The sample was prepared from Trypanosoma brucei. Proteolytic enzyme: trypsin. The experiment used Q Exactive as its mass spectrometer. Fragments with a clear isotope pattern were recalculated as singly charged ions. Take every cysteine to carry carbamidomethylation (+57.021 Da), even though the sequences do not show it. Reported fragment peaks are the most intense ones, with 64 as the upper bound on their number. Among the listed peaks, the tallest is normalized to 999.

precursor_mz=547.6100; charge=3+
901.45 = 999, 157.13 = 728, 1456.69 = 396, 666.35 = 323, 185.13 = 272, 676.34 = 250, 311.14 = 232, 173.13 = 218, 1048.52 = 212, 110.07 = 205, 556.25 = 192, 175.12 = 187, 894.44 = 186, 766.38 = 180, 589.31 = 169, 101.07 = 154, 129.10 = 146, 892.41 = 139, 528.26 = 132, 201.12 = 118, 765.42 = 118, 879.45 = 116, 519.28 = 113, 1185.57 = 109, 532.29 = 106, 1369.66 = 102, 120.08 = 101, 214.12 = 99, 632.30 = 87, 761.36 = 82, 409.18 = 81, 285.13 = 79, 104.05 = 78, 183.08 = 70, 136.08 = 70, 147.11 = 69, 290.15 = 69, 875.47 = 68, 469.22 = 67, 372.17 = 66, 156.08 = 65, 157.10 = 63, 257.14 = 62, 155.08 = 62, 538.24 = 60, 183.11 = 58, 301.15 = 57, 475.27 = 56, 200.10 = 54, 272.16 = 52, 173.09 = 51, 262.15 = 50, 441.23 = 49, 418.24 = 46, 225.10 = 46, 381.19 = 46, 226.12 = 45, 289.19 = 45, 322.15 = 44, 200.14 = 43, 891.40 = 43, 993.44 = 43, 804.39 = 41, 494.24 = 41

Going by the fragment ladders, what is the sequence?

The precursor at m/z 547.6100, charge 3+, has a neutral mass of 1639.808 Da.

Series: y; read from: C-terminus; start: water plus a proton (19.018):
y1 175.12: +156.10 = R
y2 262.15: +87.03 = S
y(n) 418.24: +156.09 = possibly R, or G + V
y(n) 475.27: +57.03 = G
y(n) 532.29: +57.02 = G
y(n) 589.31: +57.02 = G
y(n) 676.34: +87.03 = S
y(n) 804.39: +128.05 = Q
y(n) 901.45: +97.06 = P
y(n) 1048.52: +147.07 = F
y(n) 1185.57: +137.05 = H
y(n) 1369.66: +184.09 = possibly P + S
y(n) 1456.69: +87.03 = S
End of the y ladder to MH+: 184.13 = possibly A + L/I

Beginning at a proton (1.007), read the b ions from the N-terminus:
b2 185.13: +184.12 = possibly A + L/I
b3 272.16: +87.03 = S

These singly charged ions give only part of the sequence: [184.12]S[184.09]HFPQSGGG[156.09]SR.

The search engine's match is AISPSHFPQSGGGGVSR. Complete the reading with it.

AI accounts for the 184.12 gap (calc. 184.121).
PS accounts for the 184.09 gap (calc. 184.085).
GV accounts for the 156.09 gap (calc. 156.090).
Total: 1639.807 Da calculated, 1639.808 Da from the precursor.

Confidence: 99%
Ions assigned: 175.12 is y(1); 262.15 is y(2); 418.24 is y(4); 475.27 is y(5); 532.29 is y(6); 589.31 is y(7); 676.34 is y(8); 804.39 is y(9); 901.45 is y(10); 1048.52 is y(11); 1185.57 is y(12); 1369.66 is y(14); 1456.69 is y(15); 185.13 is b(2); 272.16 is b(3); 632.30 is b(14)-NH3^2+; 157.13 is a(2); 129.10 is int GV-CO; 157.10 is int GV; 173.13 is int IS-CO; 183.11 is int IS-H2O; 201.12 is int IS; 214.12 is int GGV; 225.10 is int SH; 226.12 is int PQ; 257.14 is int HF-CO; 285.13 is int HF; 301.15 is int GGVS; 322.15 is int PSH; 372.17 is int SHF; 409.18 is int SPSH; 469.22 is int PSHF; 101.07 is immonium Q; 110.07 is immonium H; 120.08 is immonium F